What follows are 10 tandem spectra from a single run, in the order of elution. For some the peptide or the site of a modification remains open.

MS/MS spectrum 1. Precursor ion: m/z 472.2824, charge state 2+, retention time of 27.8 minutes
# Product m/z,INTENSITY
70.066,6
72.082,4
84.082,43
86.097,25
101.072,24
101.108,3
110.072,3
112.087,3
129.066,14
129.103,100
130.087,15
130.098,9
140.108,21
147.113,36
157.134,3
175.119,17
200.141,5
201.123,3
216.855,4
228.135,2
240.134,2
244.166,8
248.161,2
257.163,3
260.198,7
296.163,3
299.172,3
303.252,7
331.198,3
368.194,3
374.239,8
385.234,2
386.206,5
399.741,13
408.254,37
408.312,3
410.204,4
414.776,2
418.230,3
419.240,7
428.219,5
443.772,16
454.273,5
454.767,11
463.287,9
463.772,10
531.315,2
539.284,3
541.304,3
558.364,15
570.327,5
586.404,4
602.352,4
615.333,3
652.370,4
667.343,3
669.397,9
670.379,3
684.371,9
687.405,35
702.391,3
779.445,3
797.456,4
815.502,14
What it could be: {"GAKEK[Propionyl]NLK": "90%"}
Mods: propionylation on K5
Mass error: +0.4 ppm
Peak annotations: 84.082 imm K-NH3, 86.097 imm L/I, 101.072 a2, 101.108 imm K, 129.066 b2, 129.103 y1-H2O, 130.087 y1-NH3, 147.113 y1, 200.141 AK internal, 228.135 NL internal, 240.134 b3-NH3, 257.163 b3, 260.198 y2, 299.172 K[Propionyl]N internal, 368.194 b4-H2O, 374.239 y3, 386.206 b4, 399.741 y6-NH3(2+), 408.254 y6(2+), 410.204 EK[Propionyl]N-H2O internal, 428.219 EK[Propionyl]N internal, 443.772 y7(2+), 463.772 p-NH3(2+), 541.304 EK[Propionyl]NL internal, 558.364 y4, 570.327 b5, 667.343 b6-NH3, 669.397 y5-H2O, 670.379 y5-NH3, 684.371 b6, 687.405 y5, 779.445 b7-H2O, 797.456 b7, 815.502 y6

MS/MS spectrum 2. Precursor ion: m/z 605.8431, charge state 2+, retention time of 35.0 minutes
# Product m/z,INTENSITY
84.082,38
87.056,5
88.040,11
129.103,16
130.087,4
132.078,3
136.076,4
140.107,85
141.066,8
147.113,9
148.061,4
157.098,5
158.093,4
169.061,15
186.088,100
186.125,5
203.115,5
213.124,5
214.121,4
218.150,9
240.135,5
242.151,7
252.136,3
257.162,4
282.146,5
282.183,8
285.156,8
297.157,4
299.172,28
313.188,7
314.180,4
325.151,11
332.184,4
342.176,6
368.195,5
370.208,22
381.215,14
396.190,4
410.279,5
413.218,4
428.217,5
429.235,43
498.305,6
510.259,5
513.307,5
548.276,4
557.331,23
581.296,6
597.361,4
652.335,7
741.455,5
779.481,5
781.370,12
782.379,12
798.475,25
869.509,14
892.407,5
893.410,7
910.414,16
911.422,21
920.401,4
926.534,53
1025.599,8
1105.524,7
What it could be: {"ANVGAGK[Propionyl]KPK[Propionyl]E": "85%", "something unlisted": "15%"}
Mods: propionylation on K7 and propionylation on K10
Mass error: -0.1 ppm
Peak annotations: 84.082 imm K-NH3, 87.056 imm N, 129.103 VG-CO internal, 148.061 y1, 157.098 VG internal, 158.093 a2, 169.061 b2-NH3, 186.088 b2, 186.125 NV-CO internal, 214.121 NV internal, 242.151 GK[Propionyl] internal, 257.162 a3, 282.183 PK[Propionyl] internal, 285.156 b3, 313.188 AGK[Propionyl] internal, 314.180 a4, 325.151 b4-NH3, 332.184 y2, 342.176 b4, 370.208 GAGK[Propionyl] internal, 396.190 b5-NH3, 410.279 K[Propionyl]KP internal, 413.218 b5, 429.235 y3, 513.307 y9(2+), 557.331 y4, 741.455 y5, 798.475 y6, 869.509 y7, 926.534 y8, 1025.599 y9

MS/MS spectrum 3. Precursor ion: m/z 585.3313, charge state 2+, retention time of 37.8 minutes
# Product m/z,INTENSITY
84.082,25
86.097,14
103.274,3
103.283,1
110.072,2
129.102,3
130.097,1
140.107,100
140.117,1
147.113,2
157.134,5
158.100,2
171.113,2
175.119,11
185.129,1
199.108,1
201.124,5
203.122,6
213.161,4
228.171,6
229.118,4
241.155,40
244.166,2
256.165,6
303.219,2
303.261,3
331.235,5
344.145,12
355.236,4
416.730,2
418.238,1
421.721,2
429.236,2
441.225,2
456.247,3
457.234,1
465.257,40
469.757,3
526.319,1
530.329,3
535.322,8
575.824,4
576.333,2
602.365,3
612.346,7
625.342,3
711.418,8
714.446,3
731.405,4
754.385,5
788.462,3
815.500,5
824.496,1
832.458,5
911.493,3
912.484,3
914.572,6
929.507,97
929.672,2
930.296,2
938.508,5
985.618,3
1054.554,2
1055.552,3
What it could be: {"IDDIVSGHK[Propionyl]K selected as M+2": "40%", "something unlisted": "60%"}
Peak annotations: 84.082 imm K-NH3, 86.097 imm L/I, 110.072 imm H, 129.102 y1-H2O, 147.113 y1, 201.124 a2, 229.118 b2, 331.235 y2, 344.145 b3, 429.236 a4, 457.234 b4, 612.346 y5, 711.418 y6, 824.496 y7, 1054.554 y9, 1055.552 y9 13C

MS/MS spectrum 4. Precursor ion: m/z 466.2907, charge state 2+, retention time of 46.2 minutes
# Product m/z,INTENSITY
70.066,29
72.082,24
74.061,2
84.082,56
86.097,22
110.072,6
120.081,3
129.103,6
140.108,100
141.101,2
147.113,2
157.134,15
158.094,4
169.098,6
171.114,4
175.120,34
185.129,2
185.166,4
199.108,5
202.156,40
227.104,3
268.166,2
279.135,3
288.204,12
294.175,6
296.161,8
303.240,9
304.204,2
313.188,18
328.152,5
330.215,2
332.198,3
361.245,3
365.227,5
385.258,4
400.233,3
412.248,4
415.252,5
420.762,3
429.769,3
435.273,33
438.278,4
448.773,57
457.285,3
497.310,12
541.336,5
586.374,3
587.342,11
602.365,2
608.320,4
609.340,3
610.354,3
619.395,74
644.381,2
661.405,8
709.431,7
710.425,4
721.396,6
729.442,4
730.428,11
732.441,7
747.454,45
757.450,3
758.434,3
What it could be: {"[Propionyl]-KGAK[Propionyl]FLR": "75%", "K[Propionyl]GAK[Propionyl]FLR": "15%"}
The doubt is over which residue is modified.
Peak annotations under the best match: 84.082 imm K-NH3, 86.097 imm L/I, 120.081 imm F, 157.134 a1, 158.094 y1-NH3, 175.120 y1, 185.129 b1, 288.204 y2, 296.161 b3-NH3, 313.188 b3, 435.273 y3, 457.285 p-H2O(2+), 497.310 b4, 602.365 y4-NH3, 619.395 y4, 644.381 b5, 730.428 y6-NH3, 747.454 y6

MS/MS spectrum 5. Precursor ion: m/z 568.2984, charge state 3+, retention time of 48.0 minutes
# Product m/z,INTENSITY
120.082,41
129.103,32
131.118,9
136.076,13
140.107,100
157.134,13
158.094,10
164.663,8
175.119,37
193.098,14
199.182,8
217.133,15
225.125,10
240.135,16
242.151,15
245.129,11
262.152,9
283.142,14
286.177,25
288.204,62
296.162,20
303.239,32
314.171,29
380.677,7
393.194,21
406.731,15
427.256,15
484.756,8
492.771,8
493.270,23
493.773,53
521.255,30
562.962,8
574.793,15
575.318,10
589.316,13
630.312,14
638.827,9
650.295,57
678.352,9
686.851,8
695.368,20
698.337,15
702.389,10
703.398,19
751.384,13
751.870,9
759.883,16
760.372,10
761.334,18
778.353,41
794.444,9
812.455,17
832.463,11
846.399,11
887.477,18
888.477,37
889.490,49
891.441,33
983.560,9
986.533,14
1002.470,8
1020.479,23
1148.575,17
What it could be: {"K[Propionyl]ELQKELQEQMSR": "55%", "[Propionyl]-KELQKELQEQMSR": "35%"}
The doubt is over which residue is modified.
Peak annotations under the best match: 157.134 a1, 158.094 y1-NH3, 175.119 y1, 242.151 LQ internal, 245.129 y2-NH3, 262.152 y2, 286.177 a2, 296.162 b2-H2O, 314.171 b2, 380.677 y6-H2O(2+), 393.194 y3, 406.731 b6(2+), 427.256 b3, 521.255 y4, 574.793 y9(2+), 630.312 y10-NH3(2+), 638.827 y10(2+), 650.295 y5, 686.851 y11-NH3(2+), 695.368 y11(2+), 751.384 y12-NH3(2+), 759.883 y12(2+), 761.334 y6-NH3, 778.353 y6, 794.444 b6-H2O, 812.455 b6, 891.441 y7, 1002.470 y8-H2O, 1020.479 y8, 1148.575 y9

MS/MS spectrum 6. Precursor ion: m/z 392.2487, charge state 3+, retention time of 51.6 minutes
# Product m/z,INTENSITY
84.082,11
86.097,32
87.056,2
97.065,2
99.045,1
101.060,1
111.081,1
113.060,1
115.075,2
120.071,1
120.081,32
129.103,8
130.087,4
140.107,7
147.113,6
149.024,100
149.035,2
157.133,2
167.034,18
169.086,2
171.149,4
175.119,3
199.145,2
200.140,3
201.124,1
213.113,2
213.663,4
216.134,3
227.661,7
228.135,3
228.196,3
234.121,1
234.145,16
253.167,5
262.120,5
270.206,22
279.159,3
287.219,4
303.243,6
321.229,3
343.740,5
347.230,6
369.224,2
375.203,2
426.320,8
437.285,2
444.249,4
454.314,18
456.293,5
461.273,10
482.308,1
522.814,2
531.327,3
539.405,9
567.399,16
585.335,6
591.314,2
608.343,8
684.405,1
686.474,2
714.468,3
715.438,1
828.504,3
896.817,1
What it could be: {"IRK[Propionyl]LFNLSK": "90%"}
Mods: propionylation on K3
Mass error: +0.8 ppm
Peak annotations: 84.082 imm K-NH3, 86.097 imm L/I, 87.056 imm N, 120.081 imm F, 129.103 y1-H2O, 130.087 y1-NH3, 147.113 y1, 200.140 NL-CO internal, 201.124 LS internal, 216.134 y2-H2O, 227.661 b3(2+), 228.135 NL internal, 234.145 y2, 253.167 b2-NH3, 262.120 FN internal, 347.230 y3, 375.203 LFN internal, 426.320 a3, 437.285 b3-NH3, 444.249 y4-NH3, 454.314 b3, 461.273 y4, 522.814 y8-NH3(2+), 531.327 y8(2+), 539.405 a4, 567.399 b4, 591.314 y5-NH3, 608.343 y5, 686.474 a5, 714.468 b5, 828.504 b6

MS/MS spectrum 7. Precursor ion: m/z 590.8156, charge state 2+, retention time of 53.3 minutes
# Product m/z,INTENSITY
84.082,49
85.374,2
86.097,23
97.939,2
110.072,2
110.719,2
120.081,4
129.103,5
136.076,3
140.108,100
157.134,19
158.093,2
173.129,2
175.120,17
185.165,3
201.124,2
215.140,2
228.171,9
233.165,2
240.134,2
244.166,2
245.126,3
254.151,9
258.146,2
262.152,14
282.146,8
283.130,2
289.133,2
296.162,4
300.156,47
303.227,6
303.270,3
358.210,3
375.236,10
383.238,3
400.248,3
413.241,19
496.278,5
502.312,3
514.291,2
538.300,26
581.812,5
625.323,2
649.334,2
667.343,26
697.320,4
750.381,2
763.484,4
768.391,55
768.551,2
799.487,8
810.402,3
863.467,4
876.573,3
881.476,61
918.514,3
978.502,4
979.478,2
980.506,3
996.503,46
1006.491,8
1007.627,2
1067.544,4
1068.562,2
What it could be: {"K[Propionyl]DLTEYLSR": "80%", "[Propionyl]-KDLTEYLSR": "10%"}
The doubt is over which residue is modified.
Peak annotations under the best match: 86.097 imm L/I, 136.076 imm Y, 157.134 a1, 158.093 y1-NH3, 173.129 LS-CO internal, 175.120 y1, 201.124 LS internal, 215.140 LT internal, 245.126 y2-NH3, 262.152 y2, 282.146 b2-H2O, 283.130 b2-NH3, 300.156 b2, 358.210 y3-NH3, 375.236 y3, 413.241 b3, 496.278 b4-H2O, 514.291 b4, 538.300 y4, 581.812 p-H2O(2+), 625.323 b5-H2O, 649.334 y5-H2O, 667.343 y5, 750.381 y6-H2O, 768.391 y6, 863.467 y7-H2O, 881.476 y7, 979.478 y8-NH3, 996.503 y8

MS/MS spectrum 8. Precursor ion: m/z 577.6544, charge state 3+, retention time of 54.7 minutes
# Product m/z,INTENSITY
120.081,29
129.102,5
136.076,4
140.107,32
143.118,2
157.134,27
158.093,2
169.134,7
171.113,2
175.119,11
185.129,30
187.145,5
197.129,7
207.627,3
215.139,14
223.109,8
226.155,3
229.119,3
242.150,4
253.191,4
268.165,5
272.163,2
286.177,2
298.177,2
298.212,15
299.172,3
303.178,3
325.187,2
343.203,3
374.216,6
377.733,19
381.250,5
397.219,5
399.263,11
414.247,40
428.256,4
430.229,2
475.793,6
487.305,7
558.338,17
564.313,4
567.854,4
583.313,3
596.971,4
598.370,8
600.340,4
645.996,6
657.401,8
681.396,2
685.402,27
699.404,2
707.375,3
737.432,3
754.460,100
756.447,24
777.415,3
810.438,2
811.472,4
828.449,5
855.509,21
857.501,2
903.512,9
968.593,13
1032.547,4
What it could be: {"STGK[Propionyl]GIVEFASK[Propionyl]PAAR": "85%", "something unlisted": "15%"}
Mods: propionylation on K4 and propionylation on K12
Mass error: +2.9 ppm
Peak annotations: 120.081 imm F, 158.093 y1-NH3, 175.119 y1, 207.627 y4(2+), 299.172 GK[Propionyl]G internal, 343.203 y6(2+), 397.219 y4-NH3, 414.247 y4, 430.229 b4, 583.313 b6-NH3, 598.370 y5, 600.340 b6, 681.396 b7-H2O, 685.402 y6, 699.404 b7, 756.447 y7, 810.438 b8-H2O, 828.449 b8, 903.512 y8, 1032.547 y9

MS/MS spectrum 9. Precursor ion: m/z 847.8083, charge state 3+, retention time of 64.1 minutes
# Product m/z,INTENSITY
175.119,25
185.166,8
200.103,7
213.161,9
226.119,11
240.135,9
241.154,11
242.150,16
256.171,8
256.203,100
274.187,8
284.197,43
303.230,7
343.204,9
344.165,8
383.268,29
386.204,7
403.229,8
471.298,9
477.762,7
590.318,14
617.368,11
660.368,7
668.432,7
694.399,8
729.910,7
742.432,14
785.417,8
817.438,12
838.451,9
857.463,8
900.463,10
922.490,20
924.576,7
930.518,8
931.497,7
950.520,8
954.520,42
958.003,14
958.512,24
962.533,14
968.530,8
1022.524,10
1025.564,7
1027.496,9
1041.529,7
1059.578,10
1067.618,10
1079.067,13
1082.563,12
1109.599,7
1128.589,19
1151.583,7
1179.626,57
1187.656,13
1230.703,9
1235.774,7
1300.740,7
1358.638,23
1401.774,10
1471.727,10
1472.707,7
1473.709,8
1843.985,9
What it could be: {"K[Propionyl]VVLEAPDETTLKELAETLQQK selected as M+2": "40%", "something unlisted": "60%"}
Peak annotations: 256.203 a2, 284.197 b2, 383.268 b3, 386.204 y3-NH3, 403.229 y3, 617.368 y5, 817.438 y7, 922.490 y16(2+), 930.518 y8, 958.003 y17(2+), 958.512 y17(2+) 13C, 1022.524 y18(2+), 1059.578 y9, 1079.067 y19(2+), 1128.589 y20(2+), 1187.656 y10, 1300.740 y11, 1401.774 y12, 1843.985 y16

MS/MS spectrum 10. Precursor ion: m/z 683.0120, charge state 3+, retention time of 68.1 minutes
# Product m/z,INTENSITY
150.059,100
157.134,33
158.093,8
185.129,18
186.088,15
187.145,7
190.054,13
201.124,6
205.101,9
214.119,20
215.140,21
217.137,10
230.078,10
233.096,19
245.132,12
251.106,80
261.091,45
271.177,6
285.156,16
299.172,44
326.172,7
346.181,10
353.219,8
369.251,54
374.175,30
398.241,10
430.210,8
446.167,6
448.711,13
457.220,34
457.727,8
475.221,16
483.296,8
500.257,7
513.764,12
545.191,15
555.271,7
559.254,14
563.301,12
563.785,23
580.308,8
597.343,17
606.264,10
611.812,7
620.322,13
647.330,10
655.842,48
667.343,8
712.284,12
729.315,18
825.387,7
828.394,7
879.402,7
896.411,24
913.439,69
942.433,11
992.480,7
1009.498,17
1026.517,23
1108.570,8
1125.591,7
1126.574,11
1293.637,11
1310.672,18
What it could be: {"ALK[Propionyl]NNSNDIVNAIMELTM": "85%", "something unlisted": "15%"}
Mods: propionylation on K3
Mass error: +0.8 ppm
Peak annotations: 150.059 y1, 157.134 a2, 158.093 NA-CO internal, 185.129 b2, 186.088 NA internal, 187.145 LT-CO internal, 214.119 VN internal, 215.140 LT internal, 217.137 IM-CO internal, 230.078 ND internal, 233.096 y2-H2O, 245.132 IM internal, 251.106 y2, 261.091 ME internal, 285.156 VNA internal, 299.172 b5(2+), 346.181 y3-H2O, 369.251 b3, 374.175 IME internal, 398.241 IVNA internal, 430.210 NAIM internal, 448.711 b8-NH3(2+), 457.220 b8(2+), 475.221 y4-H2O, 483.296 b4, 513.764 b9(2+), 563.301 b10(2+), 580.308 b5-NH3, 597.343 b5, 606.264 y5-H2O, 611.812 b11-NH3(2+), 620.322 b11(2+), 647.330 b12-NH3(2+), 655.842 b12(2+), 667.343 b6-NH3, 896.411 b8-NH3, 913.439 b8, 1009.498 b9-NH3, 1026.517 b9, 1108.570 b10-NH3, 1125.591 b10, 1293.637 b12-NH3, 1310.672 b12

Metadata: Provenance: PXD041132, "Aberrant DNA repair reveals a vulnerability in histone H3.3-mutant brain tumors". Sample origin: Homo sapiens. Sample details: strain: U2OS; material: cells (histone gel bands from total extract). Proteins were subjected to digestion with trypsin. MS2 spectra: HCD, acquired on Q Exactive HF.